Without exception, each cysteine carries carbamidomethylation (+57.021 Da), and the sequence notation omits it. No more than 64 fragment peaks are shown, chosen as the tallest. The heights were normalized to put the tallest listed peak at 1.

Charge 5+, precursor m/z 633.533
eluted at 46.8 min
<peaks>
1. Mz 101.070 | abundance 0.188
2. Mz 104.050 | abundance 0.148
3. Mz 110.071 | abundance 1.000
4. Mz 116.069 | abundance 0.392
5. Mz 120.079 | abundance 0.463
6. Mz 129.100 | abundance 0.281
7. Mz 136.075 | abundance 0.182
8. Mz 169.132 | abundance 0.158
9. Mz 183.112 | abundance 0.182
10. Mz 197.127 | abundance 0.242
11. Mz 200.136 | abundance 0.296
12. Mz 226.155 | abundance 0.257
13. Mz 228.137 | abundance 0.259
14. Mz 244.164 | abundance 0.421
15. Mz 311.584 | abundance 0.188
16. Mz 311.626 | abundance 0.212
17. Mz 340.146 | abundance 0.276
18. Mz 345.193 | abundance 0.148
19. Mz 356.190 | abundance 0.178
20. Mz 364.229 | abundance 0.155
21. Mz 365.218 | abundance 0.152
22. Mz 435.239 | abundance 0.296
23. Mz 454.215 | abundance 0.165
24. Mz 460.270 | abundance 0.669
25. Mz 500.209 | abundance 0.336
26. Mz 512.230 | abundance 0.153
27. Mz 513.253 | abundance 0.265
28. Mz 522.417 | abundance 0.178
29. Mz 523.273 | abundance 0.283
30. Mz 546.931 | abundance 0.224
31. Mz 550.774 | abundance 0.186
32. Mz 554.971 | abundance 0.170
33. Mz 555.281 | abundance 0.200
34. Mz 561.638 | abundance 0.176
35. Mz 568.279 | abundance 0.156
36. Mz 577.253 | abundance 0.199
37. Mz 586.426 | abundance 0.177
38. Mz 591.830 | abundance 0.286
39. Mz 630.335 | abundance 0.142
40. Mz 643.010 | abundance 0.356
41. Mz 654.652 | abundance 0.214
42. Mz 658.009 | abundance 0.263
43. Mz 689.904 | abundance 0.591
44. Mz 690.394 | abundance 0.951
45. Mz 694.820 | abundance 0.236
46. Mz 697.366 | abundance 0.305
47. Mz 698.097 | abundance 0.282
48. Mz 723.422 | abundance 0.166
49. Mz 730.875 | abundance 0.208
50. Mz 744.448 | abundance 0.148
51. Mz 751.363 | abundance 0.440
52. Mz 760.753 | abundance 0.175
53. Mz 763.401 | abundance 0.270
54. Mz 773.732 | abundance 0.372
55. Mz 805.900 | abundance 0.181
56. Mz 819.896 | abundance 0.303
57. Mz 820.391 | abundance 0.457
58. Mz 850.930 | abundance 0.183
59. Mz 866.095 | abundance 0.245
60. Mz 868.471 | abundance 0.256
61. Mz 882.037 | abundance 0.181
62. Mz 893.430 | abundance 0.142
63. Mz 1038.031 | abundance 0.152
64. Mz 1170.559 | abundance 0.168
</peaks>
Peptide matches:
1. NLQLDYVDLYLIHFPVSVKPGEEVIPK with a calcium ion in place of two protons (+37.947 Da) (unlocalised): toss-up, 40%
2. something else: toss-up, 60%
Precursor neutral mass: 3162.629 Da
Matched peaks: 101.070 (immonium Q) | 110.071 (immonium H) | 120.079 (immonium F) | 129.100 (y1-H2O) | 136.075 (immonium Y) | 200.136 (a2) | 226.155 (y2-H2O) | 228.137 (b2) | 244.164 (y2) | 356.190 (b3) | 364.229 (int. LIH) | 460.270 (y13+++) | 512.230 (int. PGEEV) | 554.971 (y15+++) | 591.830 (y11++) | 689.904 (y13++) | 697.366 (y6-NH3) | 760.753 (y20+++) | 819.896 (b13++) | 820.391 (b13++ isotope) | 868.471 (y8) | 893.430 (b14++)

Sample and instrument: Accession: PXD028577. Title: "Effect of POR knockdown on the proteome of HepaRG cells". Material from Homo sapiens was analysed. The sample: strain: HepaRG; material: differentiated HepaRG cells; genotype: vector control. The sample was digested using trypsin. Run on 6550 iFunnel Q-TOF LC/MS.